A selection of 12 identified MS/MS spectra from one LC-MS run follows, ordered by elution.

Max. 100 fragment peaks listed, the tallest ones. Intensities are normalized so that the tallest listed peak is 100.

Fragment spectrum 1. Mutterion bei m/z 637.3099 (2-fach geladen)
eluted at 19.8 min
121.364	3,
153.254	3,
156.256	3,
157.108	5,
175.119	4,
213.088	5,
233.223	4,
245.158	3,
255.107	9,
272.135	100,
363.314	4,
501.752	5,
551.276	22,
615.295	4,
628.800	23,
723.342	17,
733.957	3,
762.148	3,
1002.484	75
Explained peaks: {"y1": 175.119, "y5": 551.276, "y10": 1002.484, "b2": 272.135, "b7": 723.342, "y1-H2O": 157.108, "b2-NH3": 255.107, "parent-NH3^2": 628.800, "int. DP": 213.088}
Assignment: RDPPAADSTTSR
How sure: good
Modified residues: none
Chemical formula: C50H84N18O21
Error: -0.5 ppm
Backbone bonds with an ion: 3 of 11
Residues whose order the peaks leave open: R1-D2, P3-D7, S8-S11

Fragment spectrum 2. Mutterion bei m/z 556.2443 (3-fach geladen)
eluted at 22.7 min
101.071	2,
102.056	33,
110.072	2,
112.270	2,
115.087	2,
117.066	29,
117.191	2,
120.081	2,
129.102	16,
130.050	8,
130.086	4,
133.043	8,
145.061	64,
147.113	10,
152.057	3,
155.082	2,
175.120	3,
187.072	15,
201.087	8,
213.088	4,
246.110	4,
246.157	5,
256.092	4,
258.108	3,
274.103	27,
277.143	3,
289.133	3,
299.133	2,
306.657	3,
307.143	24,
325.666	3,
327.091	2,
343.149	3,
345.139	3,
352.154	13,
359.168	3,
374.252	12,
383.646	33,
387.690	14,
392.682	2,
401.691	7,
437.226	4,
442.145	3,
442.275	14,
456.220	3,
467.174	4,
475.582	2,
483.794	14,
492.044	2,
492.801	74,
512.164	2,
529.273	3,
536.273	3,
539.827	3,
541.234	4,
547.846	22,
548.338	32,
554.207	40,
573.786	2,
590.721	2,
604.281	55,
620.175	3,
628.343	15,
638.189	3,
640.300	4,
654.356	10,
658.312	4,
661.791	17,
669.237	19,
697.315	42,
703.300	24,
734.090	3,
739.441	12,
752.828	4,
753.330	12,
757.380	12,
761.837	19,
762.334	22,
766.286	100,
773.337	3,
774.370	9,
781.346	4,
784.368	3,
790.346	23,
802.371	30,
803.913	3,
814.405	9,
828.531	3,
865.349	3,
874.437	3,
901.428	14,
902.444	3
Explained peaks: {"y1": 147.113, "y2": 307.143, "y3": 467.174, "y4": 554.207, "y5": 669.237, "y6": 766.286, "y6^2": 383.646, "y7": 865.349, "y10^2": 604.281, "y11^2": 661.791, "y12^2": 697.315, "y13^2": 761.837, "y14^2": 790.346, "b2": 145.061, "b3": 274.103, "b4": 345.139, "b7": 703.300, "b7^2": 352.154, "b8": 802.371, "b8^2": 401.691, "y1-H2O": 129.102, "y1-NH3": 130.086, "y2-H2O": 289.133, "y13-H2O^2": 752.828, "y14-H2O^2": 781.346, "b3-H2O": 256.092, "b7-H2O^2": 343.149, "b8-H2O^2": 392.682, "a2": 117.066, "a3": 246.110, "a8": 774.370, "int. GE": 187.072, "int. EA": 201.087, "int. PD": 213.088, "int. GEA": 258.108, "int. DSR": 359.168, "int. SRVV": 442.275, "imm. E": 102.056, "imm. C(cam)": 133.043, "y13^2 iso1": 762.334}
Assignment: SGEADSRVVPDSC[+57.0215]C[+57.0215]K
How sure: firm
Modified residues: carbamidomethylation on C13 and carbamidomethylation on C14
Chemical formula: C64H107N21O27S2
Error: +1.4 ppm
Backbone bonds with an ion: 13 of 14
Residues whose order the peaks leave open: S6-R7

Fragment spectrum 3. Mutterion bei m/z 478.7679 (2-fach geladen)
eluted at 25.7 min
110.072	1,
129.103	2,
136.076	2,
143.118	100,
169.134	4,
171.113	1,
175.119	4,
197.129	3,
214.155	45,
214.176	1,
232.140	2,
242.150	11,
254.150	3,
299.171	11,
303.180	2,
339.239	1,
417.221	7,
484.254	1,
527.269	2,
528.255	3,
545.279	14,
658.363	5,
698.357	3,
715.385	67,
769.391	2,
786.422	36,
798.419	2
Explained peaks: {"y1": 175.119, "y2": 232.140, "y5": 417.221, "y6": 545.279, "y7": 658.363, "y8": 715.385, "b2": 242.150, "b3": 299.171, "y6-NH3": 528.255, "y8-NH3": 698.357, "a2": 214.155, "int. GL-CO": 143.118, "int. GL": 171.113}
Assignment: LQGLQGAGGR
How sure: firm
Modified residues: none
Chemical formula: C39H69N15O13
Error: +1.4 ppm
Backbone bonds with an ion: 6 of 9
Residues whose order the peaks leave open: L1-Q2, G6-G8

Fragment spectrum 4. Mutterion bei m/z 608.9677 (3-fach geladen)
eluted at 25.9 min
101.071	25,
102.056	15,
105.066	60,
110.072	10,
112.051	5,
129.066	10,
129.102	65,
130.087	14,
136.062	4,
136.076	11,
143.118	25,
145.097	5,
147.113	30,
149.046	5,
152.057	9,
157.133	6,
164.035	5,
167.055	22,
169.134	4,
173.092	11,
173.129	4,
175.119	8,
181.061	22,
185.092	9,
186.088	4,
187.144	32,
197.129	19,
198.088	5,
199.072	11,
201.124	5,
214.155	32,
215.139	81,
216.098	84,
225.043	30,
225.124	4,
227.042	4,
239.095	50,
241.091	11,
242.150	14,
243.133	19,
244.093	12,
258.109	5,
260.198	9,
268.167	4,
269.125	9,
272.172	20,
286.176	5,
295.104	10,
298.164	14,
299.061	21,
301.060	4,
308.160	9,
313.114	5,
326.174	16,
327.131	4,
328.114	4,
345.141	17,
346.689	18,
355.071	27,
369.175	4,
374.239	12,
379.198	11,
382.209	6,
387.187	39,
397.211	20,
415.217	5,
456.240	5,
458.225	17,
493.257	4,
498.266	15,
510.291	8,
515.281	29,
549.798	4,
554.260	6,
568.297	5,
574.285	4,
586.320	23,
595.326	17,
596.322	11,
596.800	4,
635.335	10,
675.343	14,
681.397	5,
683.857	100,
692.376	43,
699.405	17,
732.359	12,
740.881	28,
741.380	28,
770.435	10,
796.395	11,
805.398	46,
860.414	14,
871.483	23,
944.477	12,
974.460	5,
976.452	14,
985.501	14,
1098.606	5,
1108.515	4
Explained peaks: {"y1": 147.113, "y2": 260.198, "y3": 374.239, "y6": 732.359, "y8": 985.501, "y8^2": 493.257, "y9": 1098.606, "y9^2": 549.798, "y11^2": 635.335, "y12^2": 683.857, "y13^2": 740.881, "y14^2": 805.398, "b2": 216.098, "b3": 345.141, "y1-H2O": 129.102, "y1-NH3": 130.087, "y12-NH3^2": 675.343, "y14-H2O^2": 796.395, "y15-H2O^2": 860.414, "b2-H2O": 198.088, "b2-NH3": 199.072, "b3-H2O": 327.131, "b3-NH3": 328.114, "int. NPG": 269.125, "int. PGNL": 382.209, "imm. Q": 101.071, "imm. E": 102.056, "y13^2 iso1": 741.380}
Assignment: SQENPGNLPRNEDNLK
How sure: firm
Modified residues: none
Chemical formula: C74H121N25O29
Error: +2.8 ppm
Backbone bonds with an ion: 10 of 15
Residues whose order the peaks leave open: S1-Q2, G6-N7, P9-R10, N11-D13

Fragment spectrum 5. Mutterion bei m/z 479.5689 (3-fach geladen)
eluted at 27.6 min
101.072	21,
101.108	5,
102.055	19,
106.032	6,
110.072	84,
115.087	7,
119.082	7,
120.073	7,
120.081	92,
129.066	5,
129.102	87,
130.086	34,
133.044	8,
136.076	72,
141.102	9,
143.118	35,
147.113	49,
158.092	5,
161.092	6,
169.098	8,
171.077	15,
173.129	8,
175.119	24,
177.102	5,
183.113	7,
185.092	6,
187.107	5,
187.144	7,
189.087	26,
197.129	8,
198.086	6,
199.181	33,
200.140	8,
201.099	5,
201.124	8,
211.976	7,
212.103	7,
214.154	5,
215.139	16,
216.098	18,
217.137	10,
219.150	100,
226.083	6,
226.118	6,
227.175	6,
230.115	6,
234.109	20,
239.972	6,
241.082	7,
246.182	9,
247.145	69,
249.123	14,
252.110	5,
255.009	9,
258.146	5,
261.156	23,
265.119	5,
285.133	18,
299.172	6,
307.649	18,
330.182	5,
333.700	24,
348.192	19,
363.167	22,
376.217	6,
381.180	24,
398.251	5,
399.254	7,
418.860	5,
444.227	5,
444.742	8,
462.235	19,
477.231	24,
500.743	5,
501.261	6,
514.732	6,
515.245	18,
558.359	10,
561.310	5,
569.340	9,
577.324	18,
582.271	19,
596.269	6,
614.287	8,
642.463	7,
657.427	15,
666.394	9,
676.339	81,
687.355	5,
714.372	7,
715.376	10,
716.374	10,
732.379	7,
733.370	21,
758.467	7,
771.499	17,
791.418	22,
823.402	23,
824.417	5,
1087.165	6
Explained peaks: {"y1": 147.113, "y2": 261.156, "y4": 477.231, "y5": 614.287, "y5^2": 307.649, "y6^2": 381.180, "b4": 398.251, "b5": 561.310, "b6": 676.339, "b7": 823.402, "y1-H2O": 129.102, "y1-NH3": 130.086, "y4-H2O^2": 230.115, "y5-H2O": 596.269, "b9-H2O^2": 515.245, "int. ALY": 348.192, "imm. K": 101.108, "imm. E": 102.055, "imm. H": 110.072, "imm. F": 120.081, "imm. Y": 136.076}
Assignment: GRALYDFHSENK
How sure: firm
Modified residues: none
Chemical formula: C63H93N19O20
Error: +0.3 ppm
Backbone bonds with an ion: 7 of 11
Residues whose order the peaks leave open: G1-L4, S9-E10

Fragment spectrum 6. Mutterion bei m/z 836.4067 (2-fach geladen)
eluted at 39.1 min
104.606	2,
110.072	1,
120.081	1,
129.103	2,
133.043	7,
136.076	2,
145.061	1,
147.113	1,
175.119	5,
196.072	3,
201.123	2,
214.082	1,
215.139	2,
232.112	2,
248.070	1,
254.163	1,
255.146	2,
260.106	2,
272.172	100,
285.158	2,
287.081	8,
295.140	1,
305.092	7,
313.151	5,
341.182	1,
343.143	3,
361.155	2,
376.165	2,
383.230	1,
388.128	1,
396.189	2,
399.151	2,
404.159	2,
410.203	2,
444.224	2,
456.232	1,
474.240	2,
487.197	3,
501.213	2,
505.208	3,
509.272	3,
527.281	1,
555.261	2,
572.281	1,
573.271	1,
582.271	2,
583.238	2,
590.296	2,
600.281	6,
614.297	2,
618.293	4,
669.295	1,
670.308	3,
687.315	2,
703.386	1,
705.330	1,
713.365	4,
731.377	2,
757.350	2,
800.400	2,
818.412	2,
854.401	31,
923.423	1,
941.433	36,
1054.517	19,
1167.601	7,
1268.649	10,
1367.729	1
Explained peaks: {"y1": 175.119, "y2": 272.172, "y4": 444.224, "y7": 757.350, "y8": 854.401, "y9": 941.433, "y10": 1054.517, "y11": 1167.601, "y12": 1268.649, "y13": 1367.729, "b2": 145.061, "b3": 305.092, "b4": 404.159, "b5": 505.208, "b6": 618.293, "b7": 731.377, "b8": 818.412, "y2-H2O": 254.163, "y2-NH3": 255.146, "y9-H2O": 923.423, "b3-H2O": 287.081, "b5-H2O": 487.197, "b6-H2O": 600.281, "b7-H2O": 713.365, "b8-H2O": 800.400, "a4": 376.165, "a6": 590.296, "a7": 703.386, "int. VT": 201.123, "int. TL": 215.139, "int. C[+57.0215]V-CO": 232.112, "int. SC[+57.0215]": 248.070, "int. C[+57.0215]V": 260.106, "int. C[+57.0215]VT-H2O": 343.143, "int. C[+57.0215]VT": 361.155, "int. PEGD": 399.151, "int. C[+57.0215]VTL": 474.240, "int. PSPEGD": 583.238, "imm. C(cam)": 133.043}
Assignment: GSC[+57.0215]VTLLSPSPEGDPR
How sure: firm
Modified residues: carbamidomethylation on C3
Chemical formula: C69H114N20O26S
Error: +3.3 ppm
Backbone bonds with an ion: 11 of 15
Residues whose order the peaks leave open: G1-S2, S10-E12, G13-D14

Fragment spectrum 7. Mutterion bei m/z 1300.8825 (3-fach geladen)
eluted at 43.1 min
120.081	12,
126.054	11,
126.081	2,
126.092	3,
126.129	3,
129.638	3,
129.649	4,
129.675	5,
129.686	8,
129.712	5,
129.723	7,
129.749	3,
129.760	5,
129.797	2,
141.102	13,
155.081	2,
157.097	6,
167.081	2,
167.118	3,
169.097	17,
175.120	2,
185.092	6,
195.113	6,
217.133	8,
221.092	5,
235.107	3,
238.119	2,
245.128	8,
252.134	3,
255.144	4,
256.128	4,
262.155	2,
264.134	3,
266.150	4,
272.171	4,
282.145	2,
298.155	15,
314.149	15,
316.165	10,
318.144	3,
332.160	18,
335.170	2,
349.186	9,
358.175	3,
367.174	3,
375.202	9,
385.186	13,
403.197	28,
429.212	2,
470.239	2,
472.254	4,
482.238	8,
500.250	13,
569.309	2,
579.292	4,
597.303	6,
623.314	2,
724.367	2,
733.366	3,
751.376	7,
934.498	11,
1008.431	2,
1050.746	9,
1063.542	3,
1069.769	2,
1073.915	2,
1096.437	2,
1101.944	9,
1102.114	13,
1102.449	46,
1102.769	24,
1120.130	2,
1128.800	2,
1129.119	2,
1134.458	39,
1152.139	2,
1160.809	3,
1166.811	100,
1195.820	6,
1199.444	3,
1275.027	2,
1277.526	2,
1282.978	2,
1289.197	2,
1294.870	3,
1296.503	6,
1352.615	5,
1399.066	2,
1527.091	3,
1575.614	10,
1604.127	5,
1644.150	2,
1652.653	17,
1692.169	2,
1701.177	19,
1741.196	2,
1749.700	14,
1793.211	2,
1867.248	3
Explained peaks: {"y1": 175.120, "y2": 272.171, "y5": 623.314, "y6": 724.367, "y8": 934.498, "y9": 1063.542, "y11": 1352.615, "y27^2": 1527.091, "y28^2": 1575.614, "y29^2": 1604.127, "y30^2": 1652.653, "y31^2": 1701.177, "y32^2": 1749.700, "y33^2": 1793.211, "y33^3": 1195.820, "b2": 169.097, "b3": 316.165, "b4": 403.197, "b5": 500.250, "b6": 597.303, "b8": 751.376, "y2-NH3": 255.144, "y30-NH3^2": 1644.150, "y31-H2O^2": 1692.169, "y32-NH3^2": 1741.196, "b3-H2O": 298.155, "b4-H2O": 385.186, "b5-H2O": 482.238, "b6-H2O": 579.292, "b8-H2O": 733.366, "a2": 141.102, "a4": 375.202, "a5": 472.254, "a6": 569.309, "parent-H2O^3": 1294.870, "int. PPG": 252.134, "int. SPP-H2O": 264.134, "int. SPP": 282.145, "int. PFS-H2O": 314.149, "int. PFS": 332.160, "int. PPPG": 349.186, "int. PFSP": 429.212, "imm. F": 120.081}
Assignment: APFSPPPGPPC[+57.0215]C[+57.0215]SGSSDSTSGC[+57.0215]SRDC[+57.0215]EEPLTSYTPR
How sure: good
Modified residues: carbamidomethylation on C11, carbamidomethylation on C12, carbamidomethylation on C22 and carbamidomethylation on C26
Chemical formula: C159H242N46O61S4
Error: +3.2 ppm
Backbone bonds with an ion: 15 of 35
Residues whose order the peaks leave open: A1-P2, P10-D25, C26-E27, P29-L30, S32-T34

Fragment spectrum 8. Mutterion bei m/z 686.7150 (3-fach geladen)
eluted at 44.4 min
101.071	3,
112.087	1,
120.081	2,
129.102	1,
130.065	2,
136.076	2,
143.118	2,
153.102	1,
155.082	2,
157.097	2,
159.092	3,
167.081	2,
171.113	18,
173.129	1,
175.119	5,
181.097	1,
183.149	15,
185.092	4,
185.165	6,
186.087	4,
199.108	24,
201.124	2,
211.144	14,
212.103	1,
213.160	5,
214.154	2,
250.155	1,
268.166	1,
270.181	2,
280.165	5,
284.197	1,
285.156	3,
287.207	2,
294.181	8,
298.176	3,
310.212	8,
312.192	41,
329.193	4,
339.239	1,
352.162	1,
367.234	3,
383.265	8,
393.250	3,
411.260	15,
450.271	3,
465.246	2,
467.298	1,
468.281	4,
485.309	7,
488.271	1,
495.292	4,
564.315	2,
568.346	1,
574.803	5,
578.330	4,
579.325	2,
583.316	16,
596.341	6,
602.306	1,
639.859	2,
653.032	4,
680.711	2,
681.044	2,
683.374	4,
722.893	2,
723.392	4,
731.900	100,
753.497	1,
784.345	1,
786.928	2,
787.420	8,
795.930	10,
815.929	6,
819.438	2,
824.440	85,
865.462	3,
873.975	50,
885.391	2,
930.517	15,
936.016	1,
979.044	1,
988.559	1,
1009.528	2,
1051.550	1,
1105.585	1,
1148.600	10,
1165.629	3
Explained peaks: {"y1": 175.119, "y3": 329.193, "y5": 602.306, "y11": 1165.629, "y11^2": 583.316, "y12^2": 639.859, "y13^2": 683.374, "y14^2": 731.900, "y15^2": 795.930, "y16^2": 824.440, "y17^2": 873.975, "y18^2": 930.517, "y19^2": 979.044, "y19^3": 653.032, "b2": 199.108, "b3": 312.192, "b4": 411.260, "b5": 468.281, "b6": 596.341, "y10-NH3": 1051.550, "y11-NH3": 1148.600, "y11-NH3^2": 574.803, "y14-H2O^2": 722.893, "y14-NH3^2": 723.392, "y15-H2O^2": 786.928, "y15-NH3^2": 787.420, "y16-NH3^2": 815.929, "b2-H2O": 181.097, "b3-H2O": 294.181, "b4-H2O": 393.250, "b5-H2O": 450.271, "b6-H2O": 578.330, "a2": 171.113, "a3": 284.197, "a4": 383.265, "a6": 568.346, "parent-H2O^3": 680.711, "parent-NH3^3": 681.044, "int. VG-CO": 129.102, "int. PG": 155.082, "int. VG": 157.097, "int. PS-H2O": 167.081, "int. SI-CO": 173.129, "int. PI-CO": 183.149, "int. PS": 185.092, "int. IV-CO": 185.165, "int. GQ": 186.087, "int. SI": 201.124, "int. PI": 211.144, "int. PGG": 212.103, "int. IV": 213.160, "int. IPG": 268.166, "int. IVG": 270.181, "int. PSI-H2O": 280.165, "int. VGQ": 285.156, "int. PSI": 298.176, "int. PIV": 310.212, "int. PIVG": 367.234, "int. PIVGQ": 495.292, "imm. Q": 101.071, "imm. R-NH3": 112.087}
Assignment: TPIVGQPSIPGGPVRLC[+57.0215]PGR
How sure: firm
Modified residues: carbamidomethylation on C17
Chemical formula: C90H152N28O25S
Error: +1.3 ppm
Backbone bonds with an ion: 12 of 19
Residues whose order the peaks leave open: P10-R15, L16-C17, P18-G19

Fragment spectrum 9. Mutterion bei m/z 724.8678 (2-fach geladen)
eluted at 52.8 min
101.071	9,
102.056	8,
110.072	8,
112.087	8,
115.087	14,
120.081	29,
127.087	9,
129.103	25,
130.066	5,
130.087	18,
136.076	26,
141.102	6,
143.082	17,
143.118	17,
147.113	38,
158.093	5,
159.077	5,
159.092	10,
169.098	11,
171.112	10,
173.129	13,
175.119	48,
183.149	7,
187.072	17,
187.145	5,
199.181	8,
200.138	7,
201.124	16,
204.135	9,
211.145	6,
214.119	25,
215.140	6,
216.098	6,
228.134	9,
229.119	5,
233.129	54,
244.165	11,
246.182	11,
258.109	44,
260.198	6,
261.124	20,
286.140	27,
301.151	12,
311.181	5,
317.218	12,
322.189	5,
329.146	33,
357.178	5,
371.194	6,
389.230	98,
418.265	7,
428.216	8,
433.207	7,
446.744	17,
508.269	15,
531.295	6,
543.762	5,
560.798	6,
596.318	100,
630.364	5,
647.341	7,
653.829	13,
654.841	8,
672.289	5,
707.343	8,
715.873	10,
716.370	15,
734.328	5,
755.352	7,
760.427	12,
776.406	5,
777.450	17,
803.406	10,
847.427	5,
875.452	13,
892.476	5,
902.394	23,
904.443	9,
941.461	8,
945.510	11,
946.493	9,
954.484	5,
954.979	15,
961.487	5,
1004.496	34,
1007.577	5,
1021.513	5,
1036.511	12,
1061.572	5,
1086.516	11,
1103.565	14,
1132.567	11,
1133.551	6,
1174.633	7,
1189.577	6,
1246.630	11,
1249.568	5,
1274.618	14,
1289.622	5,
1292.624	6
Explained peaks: {"y1": 175.119, "y2": 322.189, "y3": 508.269, "y5": 777.450, "y6": 892.476, "y6^2": 446.744, "y7": 1021.513, "y8^2": 560.798, "y9^2": 596.318, "y10^2": 653.829, "b2": 143.082, "b3": 258.109, "b4": 329.146, "b5": 428.216, "b7": 672.289, "b9": 941.461, "b11": 1274.618, "y1-NH3": 158.093, "y4-NH3": 647.341, "y5-NH3": 760.427, "y6-NH3": 875.452, "y7-NH3": 1004.496, "y8-NH3": 1103.565, "y10-NH3": 1289.622, "a2": 115.087, "a4": 301.151, "a11": 1246.630, "parent-H2O^2": 715.873, "int. DAV": 286.140, "int. ADAV": 357.178, "imm. E": 102.056, "imm. R-NH3": 112.087, "imm. F": 120.081, "imm. W": 159.092, "parent-H2O^2 iso1": 716.370}
Assignment: AADAVEDLRWFR
How sure: firm
Modified residues: none
Chemical formula: C65H97N19O19
Error: +0.2 ppm
Backbone bonds with an ion: 9 of 11
Residues whose order the peaks leave open: L8-R9

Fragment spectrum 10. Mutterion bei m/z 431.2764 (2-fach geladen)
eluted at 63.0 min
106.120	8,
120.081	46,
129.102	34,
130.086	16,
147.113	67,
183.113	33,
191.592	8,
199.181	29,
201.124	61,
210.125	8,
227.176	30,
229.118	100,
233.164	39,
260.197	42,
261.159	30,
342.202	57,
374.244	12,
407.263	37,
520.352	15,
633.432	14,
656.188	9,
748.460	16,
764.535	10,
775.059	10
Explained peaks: {"y1": 147.113, "y2": 260.197, "y3": 407.263, "y4": 520.352, "y5": 633.432, "y6": 748.460, "b2": 229.118, "b3": 342.202, "y1-H2O": 129.102, "y1-NH3": 130.086, "a2": 201.124, "int. LL-CO": 199.181, "int. LL": 227.176, "int. LF-CO": 233.164, "int. LF": 261.159, "int. LLF": 374.244, "imm. F": 120.081}
Assignment: LDLLFLK
How sure: firm
Modified residues: none
Chemical formula: C43H72N8O10
Error: +1.3 ppm
Backbone bonds with an ion: 6 of 6
Residues whose order the peaks leave open: none

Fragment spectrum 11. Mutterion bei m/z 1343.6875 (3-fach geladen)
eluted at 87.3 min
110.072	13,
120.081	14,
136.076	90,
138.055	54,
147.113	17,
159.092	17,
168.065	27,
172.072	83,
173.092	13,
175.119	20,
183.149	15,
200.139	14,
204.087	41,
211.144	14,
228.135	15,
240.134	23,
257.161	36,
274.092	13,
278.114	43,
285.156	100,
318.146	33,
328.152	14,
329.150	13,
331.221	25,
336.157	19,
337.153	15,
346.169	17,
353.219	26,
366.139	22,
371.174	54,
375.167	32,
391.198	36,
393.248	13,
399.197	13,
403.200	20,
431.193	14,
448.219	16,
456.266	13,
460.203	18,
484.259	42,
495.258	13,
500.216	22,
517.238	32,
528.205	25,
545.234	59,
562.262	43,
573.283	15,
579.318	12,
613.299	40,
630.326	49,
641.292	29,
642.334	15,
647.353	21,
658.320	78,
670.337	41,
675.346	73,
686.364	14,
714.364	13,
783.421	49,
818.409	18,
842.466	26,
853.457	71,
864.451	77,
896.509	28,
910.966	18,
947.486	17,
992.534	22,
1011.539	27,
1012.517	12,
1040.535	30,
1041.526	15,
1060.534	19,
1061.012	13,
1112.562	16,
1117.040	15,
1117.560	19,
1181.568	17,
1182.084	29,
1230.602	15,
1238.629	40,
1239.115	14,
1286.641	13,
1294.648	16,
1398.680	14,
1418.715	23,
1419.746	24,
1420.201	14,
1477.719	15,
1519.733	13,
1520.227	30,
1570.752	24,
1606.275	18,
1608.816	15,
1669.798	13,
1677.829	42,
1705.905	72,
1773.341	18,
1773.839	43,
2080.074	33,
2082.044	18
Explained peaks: {"y1": 147.113, "y5": 579.318, "y8": 864.451, "y15": 1705.905, "y15^2": 853.457, "y18": 2080.074, "y18^2": 1040.535, "y22^2": 1286.641, "b2": 172.072, "b3": 285.156, "b4": 448.219, "b5": 562.262, "b6": 675.346, "b4-NH3": 431.193, "b5-NH3": 545.234, "b6-NH3": 658.320, "a3": 257.161, "a6": 647.353, "int. PIC[+57.0215]": 371.174, "int. PYN": 375.167, "int. NIY": 391.198, "int. C[+57.0215]LW": 460.203, "int. IPIC[+57.0215]": 484.259, "int. IC[+57.0215]LW": 573.283, "int. PIC[+57.0215]LW": 670.337, "int. PPIC[+57.0215]FV": 714.364, "int. PIC[+57.0215]LWL": 783.421, "imm. F": 120.081, "imm. Y": 136.076, "imm. W": 159.092}
Assignment: GNIYNIPIC[+57.0215]LWLLDTYPYNPPIC[+57.0215]FVKPTSSMTIK
How sure: good
Modified residues: carbamidomethylation on C9 and carbamidomethylation on C23
Chemical formula: C188H286N42O50S3
Error: +2.9 ppm
Backbone bonds with an ion: 11 of 33
Residues whose order the peaks leave open: G1-N2, P7-L12, L13-Y16, P17-N19, P20-K26, P27-S29, S30-I33

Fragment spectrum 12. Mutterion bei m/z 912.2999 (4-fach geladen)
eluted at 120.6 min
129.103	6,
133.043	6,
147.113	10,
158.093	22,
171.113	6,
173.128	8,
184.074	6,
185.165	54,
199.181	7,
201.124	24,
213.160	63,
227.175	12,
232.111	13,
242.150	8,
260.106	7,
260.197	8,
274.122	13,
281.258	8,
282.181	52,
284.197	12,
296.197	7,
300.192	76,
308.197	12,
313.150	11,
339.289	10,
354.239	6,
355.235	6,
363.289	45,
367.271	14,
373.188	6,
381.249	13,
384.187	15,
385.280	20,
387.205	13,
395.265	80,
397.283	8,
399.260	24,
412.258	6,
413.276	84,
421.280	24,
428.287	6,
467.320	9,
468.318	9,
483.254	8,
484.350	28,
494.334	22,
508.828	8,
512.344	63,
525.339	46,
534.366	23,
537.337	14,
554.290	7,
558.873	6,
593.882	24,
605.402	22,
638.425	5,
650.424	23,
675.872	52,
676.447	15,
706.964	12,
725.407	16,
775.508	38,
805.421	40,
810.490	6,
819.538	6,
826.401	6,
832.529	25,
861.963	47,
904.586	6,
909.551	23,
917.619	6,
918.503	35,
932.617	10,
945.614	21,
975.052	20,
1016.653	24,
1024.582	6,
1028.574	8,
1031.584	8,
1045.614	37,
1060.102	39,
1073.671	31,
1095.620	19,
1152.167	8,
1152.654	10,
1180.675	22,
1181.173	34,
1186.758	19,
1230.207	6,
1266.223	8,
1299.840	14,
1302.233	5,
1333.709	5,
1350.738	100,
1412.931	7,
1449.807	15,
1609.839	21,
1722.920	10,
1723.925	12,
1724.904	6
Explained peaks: {"y1": 147.113, "y2": 260.197, "y4": 428.287, "y5": 525.339, "y7": 810.490, "y8": 909.551, "y9": 1024.582, "y12": 1350.738, "y12^2": 675.872, "y13": 1449.807, "y13^2": 725.407, "y14": 1609.839, "y14^2": 805.421, "y15": 1722.920, "y15^2": 861.963, "y16^2": 918.503, "y17^2": 975.052, "y18^2": 1031.584, "y19^2": 1060.102, "y20^2": 1095.620, "y21^2": 1152.167, "y22^2": 1180.675, "y23^2": 1230.207, "y30^3": 1045.614, "b2": 213.160, "b3": 300.192, "b4": 413.276, "b5": 512.344, "b8": 819.538, "b9": 932.617, "y1-H2O": 129.103, "y12-NH3": 1333.709, "b3-H2O": 282.181, "b4-H2O": 395.265, "b5-H2O": 494.334, "a2": 185.165, "a4": 385.280, "a5": 484.350, "int. AV": 171.113, "int. SL-CO": 173.128, "int. LL-CO": 199.181, "int. SL": 201.124, "int. LL": 227.175, "int. C[+57.0215]V-CO": 232.111, "int. AAV": 242.150, "int. C[+57.0215]V": 260.106, "int. LC[+57.0215]": 274.122, "int. GLL": 284.197, "int. PPL": 308.197, "int. LAAV": 355.235, "int. LC[+57.0215]V": 373.188, "int. LLC[+57.0215]": 387.205, "int. GLLL": 397.283, "int. VSLV": 399.260, "int. PPLL": 421.280, "int. PPLLL": 534.366, "int. PPLLLA": 605.402, "imm. C(cam)": 133.043, "y22^2 iso1": 1181.173, "y15 iso1": 1723.925}
Assignment: LVSLVPPLLLAAVGLAGLLLLC[+57.0215]VPTQDVREPPALK
How sure: firm
Modified residues: carbamidomethylation on C22
Chemical formula: C170H293N41O44S
Error: +0.9 ppm
Backbone bonds with an ion: 25 of 34
Residues whose order the peaks leave open: L1-V2, P6-L8, L10-A12, P24-Q26, R29-E30, P32-A33

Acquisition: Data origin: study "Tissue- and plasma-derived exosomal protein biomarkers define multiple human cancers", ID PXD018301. The study covers Homo sapiens and Mus musculus. The study profiles the proteome of exosomes and exomeres from cancer cell lines, tissue explants, plasma and other bodily fluids to find pan-exosome markers and cancer-specific exosomal protein biomarkers. The sample: strain: AsPC-1 (pancreatic cancer cell line); material: exosomes from cell culture supernatant; extract: sequential ultracentrifugation, tryptic digest. Enzyme: trypsin. Fragment ions were generated by HCD.